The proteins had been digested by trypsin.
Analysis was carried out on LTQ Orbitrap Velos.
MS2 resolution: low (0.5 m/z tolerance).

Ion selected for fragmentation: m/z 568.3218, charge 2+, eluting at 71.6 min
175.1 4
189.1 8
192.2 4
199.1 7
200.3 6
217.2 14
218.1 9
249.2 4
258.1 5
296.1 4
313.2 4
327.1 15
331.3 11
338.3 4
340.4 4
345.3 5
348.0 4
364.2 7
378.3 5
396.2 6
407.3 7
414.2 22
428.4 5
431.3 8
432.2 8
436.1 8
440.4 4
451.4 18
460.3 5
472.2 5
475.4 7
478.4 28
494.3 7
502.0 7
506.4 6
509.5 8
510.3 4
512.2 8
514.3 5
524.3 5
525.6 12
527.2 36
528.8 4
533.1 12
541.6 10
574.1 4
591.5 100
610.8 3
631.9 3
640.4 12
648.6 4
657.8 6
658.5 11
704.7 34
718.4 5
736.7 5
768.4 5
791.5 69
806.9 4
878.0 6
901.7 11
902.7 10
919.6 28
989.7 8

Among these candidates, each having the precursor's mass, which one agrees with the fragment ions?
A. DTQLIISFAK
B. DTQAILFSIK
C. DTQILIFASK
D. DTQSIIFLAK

D, which is DTQSIIFLAK.

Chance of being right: 99%
Peak annotations:
331.3  y3
478.4  y4
591.5  y5
704.7  y6
791.5  y7
919.6  y8
217.2  b2
345.3  b3
432.2  b4
658.5  b6
989.7  b9
451.4  y8-H2O 2+
199.1  b2-H2O
327.1  b3-H2O
414.2  b4-H2O
527.2  b5-H2O
640.4  b6-H2O
189.1  a2